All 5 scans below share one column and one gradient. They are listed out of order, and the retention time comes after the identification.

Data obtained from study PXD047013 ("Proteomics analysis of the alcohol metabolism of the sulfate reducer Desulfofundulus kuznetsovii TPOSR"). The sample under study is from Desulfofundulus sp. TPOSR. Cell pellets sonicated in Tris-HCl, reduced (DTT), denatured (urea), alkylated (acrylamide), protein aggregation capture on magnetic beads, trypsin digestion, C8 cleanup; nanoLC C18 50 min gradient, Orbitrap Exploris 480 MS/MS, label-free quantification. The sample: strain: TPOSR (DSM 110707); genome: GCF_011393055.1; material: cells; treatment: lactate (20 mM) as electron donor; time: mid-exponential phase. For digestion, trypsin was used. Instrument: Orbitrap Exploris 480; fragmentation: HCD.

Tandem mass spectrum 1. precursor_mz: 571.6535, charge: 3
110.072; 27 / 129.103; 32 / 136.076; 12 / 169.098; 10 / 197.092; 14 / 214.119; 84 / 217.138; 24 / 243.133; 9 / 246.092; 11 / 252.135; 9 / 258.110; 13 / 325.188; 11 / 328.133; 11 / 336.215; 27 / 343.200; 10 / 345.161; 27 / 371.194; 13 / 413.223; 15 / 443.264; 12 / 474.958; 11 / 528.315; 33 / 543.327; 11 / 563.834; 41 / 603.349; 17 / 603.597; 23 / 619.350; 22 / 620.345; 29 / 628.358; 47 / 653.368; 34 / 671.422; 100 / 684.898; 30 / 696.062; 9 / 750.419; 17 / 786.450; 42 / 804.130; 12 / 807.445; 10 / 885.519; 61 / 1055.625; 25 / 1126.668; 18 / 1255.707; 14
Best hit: VNMIEAGIVDPAKVTR 99%
Peak annotations:
671.422: y6+
336.215: y6++
786.450: y7+
885.519: y8+
443.264: y8++
1055.625: y10+
528.315: y10++
1126.668: y11+
563.834: y11++
1255.707: y12+
628.358: y12++
684.898: y13++
750.419: y14++
807.445: y15++
214.119: b2+
345.161: b3+
619.350: y12-H2O++
197.092: b2-NH3+
328.133: b3-NH3+
169.098: int(PA)
243.133: int(IE)
246.092: int(NM)
258.110: int(EAG)
371.194: int(IEAG)
Recorded at 27.5 min

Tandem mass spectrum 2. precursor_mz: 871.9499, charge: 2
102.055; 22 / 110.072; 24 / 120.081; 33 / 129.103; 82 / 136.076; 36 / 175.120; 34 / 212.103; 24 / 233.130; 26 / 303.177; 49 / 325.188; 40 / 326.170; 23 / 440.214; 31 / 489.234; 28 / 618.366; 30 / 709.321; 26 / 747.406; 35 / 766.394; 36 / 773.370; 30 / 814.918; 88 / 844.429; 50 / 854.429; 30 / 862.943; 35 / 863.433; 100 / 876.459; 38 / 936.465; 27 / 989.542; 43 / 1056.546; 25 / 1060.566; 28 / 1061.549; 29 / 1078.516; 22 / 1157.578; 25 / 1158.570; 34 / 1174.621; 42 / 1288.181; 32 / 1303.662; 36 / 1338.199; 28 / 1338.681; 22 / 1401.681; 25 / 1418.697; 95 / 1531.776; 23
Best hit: NPLDENALEEAMRLK 90%
Peak annotations:
618.366: y5+
747.406: y6+
876.459: y7+
989.542: y8+
1060.566: y9+
1174.621: y10+
1303.662: y11+
1418.697: y12+
1531.776: y13+
766.394: y13++
814.918: y14++
212.103: b2+
325.188: b3+
440.214: b4+
129.103: y1-H2O+
1157.578: y10-NH3+
1401.681: y12-NH3+
862.943: p-H2O++
863.433: p-NH3++
326.170: int(PLD)
102.055: immonium E
Recorded at 34.8 min

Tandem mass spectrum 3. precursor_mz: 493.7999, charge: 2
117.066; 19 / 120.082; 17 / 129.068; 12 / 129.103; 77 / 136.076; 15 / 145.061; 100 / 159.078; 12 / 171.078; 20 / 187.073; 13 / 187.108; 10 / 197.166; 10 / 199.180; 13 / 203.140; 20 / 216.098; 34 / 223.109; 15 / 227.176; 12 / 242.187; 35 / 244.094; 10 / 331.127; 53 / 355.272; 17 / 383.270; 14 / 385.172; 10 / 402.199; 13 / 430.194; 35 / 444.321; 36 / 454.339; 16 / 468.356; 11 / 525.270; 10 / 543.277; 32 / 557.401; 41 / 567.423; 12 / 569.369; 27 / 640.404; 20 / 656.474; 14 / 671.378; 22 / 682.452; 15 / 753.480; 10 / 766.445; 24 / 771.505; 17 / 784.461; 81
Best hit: SGADVLKLLA 99%
Peak annotations:
203.140: y2+
444.321: y4+
557.401: y5+
656.474: y6+
771.505: y7+
145.061: b2+
216.098: b3+
331.127: b4+
430.194: b5+
543.277: b6+
671.378: b7+
784.461: b8+
753.480: y7-H2O+
525.270: b6-H2O+
766.445: b8-H2O+
117.066: a2+
402.199: a5+
129.068: int(GA)
159.078: int(AD-CO)
187.073: int(AD)
199.180: int(LL-CO)
227.176: int(LL)
242.187: int(LK)
244.094: int(GAD)
355.272: int(LKL)
454.339: int(VLKL)
468.356: int(LKLL)
Recorded at 36.1 min

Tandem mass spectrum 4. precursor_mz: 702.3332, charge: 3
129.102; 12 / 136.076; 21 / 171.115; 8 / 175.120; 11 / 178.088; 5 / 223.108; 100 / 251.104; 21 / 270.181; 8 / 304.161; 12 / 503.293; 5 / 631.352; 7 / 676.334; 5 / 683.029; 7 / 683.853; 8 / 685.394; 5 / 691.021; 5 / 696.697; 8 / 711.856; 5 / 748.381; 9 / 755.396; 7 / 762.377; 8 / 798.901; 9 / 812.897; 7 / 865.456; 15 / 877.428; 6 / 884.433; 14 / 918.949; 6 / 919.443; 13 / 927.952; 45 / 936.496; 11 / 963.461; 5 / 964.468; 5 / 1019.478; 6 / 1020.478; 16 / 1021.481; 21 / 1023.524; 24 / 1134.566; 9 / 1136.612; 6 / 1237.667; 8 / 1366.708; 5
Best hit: SYSGNTEETLSAYAQAREK 99%
Peak annotations:
503.293: y4+
631.352: y5+
865.456: y7+
936.496: y8+
1023.524: y9+
1136.612: y10+
1237.667: y11+
1366.708: y12+
683.853: y12++
748.381: y13++
798.901: y14++
884.433: y16++
927.952: y17++
251.104: b2+
129.102: y1-H2O+
918.949: y17-H2O++
919.443: y17-NH3++
223.108: a2+
136.076: immonium Y
Recorded at 23.4 min

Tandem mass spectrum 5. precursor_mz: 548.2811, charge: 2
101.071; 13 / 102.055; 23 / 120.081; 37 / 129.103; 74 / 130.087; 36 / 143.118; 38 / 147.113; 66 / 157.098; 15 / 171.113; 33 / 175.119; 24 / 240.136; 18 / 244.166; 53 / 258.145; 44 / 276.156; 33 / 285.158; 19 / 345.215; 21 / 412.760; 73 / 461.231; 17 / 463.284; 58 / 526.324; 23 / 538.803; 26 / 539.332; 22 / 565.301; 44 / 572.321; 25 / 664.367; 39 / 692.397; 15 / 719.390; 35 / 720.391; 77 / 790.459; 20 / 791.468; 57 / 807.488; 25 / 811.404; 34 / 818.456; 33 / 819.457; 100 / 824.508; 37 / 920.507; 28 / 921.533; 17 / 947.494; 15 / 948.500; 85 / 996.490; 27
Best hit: VGQM(ox)VGYTPK 99%
Peak annotations:
147.113: y1+
244.166: y2+
345.215: y3+
565.301: y5+
664.367: y6+
811.404: y7+
996.490: y9+
157.098: b2+
285.158: b3+
130.087: y1-NH3+
461.231: y8-H2O++
129.103: a2+
101.071: immonium Q
Recorded at 12.2 min